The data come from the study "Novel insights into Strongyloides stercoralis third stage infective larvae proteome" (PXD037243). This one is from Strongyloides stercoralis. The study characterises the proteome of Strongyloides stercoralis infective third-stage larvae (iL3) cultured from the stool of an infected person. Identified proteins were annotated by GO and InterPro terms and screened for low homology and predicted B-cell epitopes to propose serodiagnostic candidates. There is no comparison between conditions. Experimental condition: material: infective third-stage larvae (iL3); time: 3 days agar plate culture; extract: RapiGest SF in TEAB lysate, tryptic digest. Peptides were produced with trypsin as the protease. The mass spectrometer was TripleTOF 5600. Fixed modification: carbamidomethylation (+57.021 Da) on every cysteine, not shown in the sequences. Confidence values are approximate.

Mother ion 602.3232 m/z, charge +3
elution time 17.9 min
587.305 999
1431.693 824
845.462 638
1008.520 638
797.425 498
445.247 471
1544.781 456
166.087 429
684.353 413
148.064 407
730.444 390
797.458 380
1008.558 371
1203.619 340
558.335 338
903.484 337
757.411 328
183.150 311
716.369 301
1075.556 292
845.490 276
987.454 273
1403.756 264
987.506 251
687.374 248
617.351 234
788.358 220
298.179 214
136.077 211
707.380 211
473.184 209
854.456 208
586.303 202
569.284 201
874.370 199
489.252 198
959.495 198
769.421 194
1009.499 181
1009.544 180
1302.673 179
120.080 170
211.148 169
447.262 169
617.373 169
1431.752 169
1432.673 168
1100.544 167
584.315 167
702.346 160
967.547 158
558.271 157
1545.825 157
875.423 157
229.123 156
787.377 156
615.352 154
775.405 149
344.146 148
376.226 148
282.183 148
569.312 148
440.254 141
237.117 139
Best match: KLDETPIYDLDEILK
Match confidence: 50%
Other contenders: KLDETPIYDIDEILK (confidence 50%)
Neutral mass: 1803.948 Da
Peak annotations, assuming the first: immonium Y (136.077) | internal-DLD (344.146) | internal-DLDE (473.184) | b5-H2O+ (569.284) | b10-NH3++ (586.303) | b5+ (587.305) | y5+ (617.351) | b6+ (684.353) | y12-NH3++ (716.369) | y6+ (730.444) | b7+ (797.425) | y7+ (845.462) | y8+ (1008.520) | y11-NH3+ (1302.673) | y12-NH3+ (1431.752) | b12+ (1432.673)